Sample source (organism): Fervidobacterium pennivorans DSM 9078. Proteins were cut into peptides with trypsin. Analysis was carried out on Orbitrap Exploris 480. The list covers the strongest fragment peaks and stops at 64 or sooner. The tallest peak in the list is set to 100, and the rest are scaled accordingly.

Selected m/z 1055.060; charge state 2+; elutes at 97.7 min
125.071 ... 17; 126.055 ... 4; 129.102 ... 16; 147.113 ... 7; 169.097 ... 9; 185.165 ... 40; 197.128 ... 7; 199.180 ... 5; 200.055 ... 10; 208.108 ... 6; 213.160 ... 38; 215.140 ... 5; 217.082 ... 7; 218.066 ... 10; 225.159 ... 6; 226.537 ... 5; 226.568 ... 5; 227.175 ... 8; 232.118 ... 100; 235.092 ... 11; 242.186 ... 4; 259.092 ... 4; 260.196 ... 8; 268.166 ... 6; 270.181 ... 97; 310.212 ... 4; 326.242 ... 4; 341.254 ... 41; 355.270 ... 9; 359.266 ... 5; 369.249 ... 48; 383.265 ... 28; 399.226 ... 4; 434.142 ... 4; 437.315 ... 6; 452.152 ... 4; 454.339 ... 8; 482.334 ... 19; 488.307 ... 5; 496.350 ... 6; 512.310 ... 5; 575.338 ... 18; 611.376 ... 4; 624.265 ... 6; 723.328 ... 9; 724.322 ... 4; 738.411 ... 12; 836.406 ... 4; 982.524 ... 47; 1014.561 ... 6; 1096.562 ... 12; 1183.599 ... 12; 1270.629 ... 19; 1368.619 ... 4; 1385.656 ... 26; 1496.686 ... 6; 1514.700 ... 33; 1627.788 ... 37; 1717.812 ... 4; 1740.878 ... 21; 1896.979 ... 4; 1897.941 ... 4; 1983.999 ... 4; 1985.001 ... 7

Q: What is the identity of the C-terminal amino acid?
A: It is lysine (K).

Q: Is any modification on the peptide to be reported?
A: Nope.

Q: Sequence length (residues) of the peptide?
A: Residues: 19.

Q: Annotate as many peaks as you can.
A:
ion	m/z
y1	147.113
y2	260.196
y3	359.266
y4	488.307
y5	575.338
y8	982.524
y9	1096.562
y10	1183.599
y11	1270.629
y12	1385.656
y13	1514.700
y14	1627.788
y15	1740.878
b2	213.160
b3	270.181
b4	369.249
b5	482.334
y1-H2O	129.102
y3-H2O	341.254
y12-NH3	1368.619
y13-H2O	1496.686
a2	185.165
a3	242.186
a5	454.339
int IL-CO	199.180
int SE	217.082
int IL	227.175
int VIL	326.242
int IGVI	383.265
int PFYSE	624.265

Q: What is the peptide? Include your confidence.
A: VIGVILEDSSNPFYSEVLK (0.99)

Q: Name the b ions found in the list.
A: b2, b3, b4 and b5.